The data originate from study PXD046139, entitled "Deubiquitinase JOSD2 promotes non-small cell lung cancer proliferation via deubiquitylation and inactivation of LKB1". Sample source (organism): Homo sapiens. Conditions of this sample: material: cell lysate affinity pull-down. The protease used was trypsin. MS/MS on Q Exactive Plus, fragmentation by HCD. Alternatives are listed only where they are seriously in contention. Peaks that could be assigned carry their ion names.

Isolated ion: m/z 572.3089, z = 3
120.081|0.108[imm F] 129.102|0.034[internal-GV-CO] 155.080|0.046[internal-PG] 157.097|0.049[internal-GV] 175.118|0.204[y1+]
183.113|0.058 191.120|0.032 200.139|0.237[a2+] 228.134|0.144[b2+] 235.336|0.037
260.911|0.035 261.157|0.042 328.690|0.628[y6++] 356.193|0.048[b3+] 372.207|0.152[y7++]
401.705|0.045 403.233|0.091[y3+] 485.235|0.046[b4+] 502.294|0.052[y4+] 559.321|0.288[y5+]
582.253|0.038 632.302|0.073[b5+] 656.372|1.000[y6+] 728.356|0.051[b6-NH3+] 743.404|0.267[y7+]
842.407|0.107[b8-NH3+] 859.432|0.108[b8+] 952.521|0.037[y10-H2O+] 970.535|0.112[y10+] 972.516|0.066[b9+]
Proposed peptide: NLQEFLGGLSPGVLDR, probability 0.99
Mods: none
Calculated mass: 1713.9050 Da
Mass error: -0.1 ppm
Bonds covered: 12 of 15
Protein: General transcription factor IIH subunit 4 (GTF2H4, Q92759)
Observed mass: 1713.905 Da
Stretches of unproven order: N1-L2, L14-D15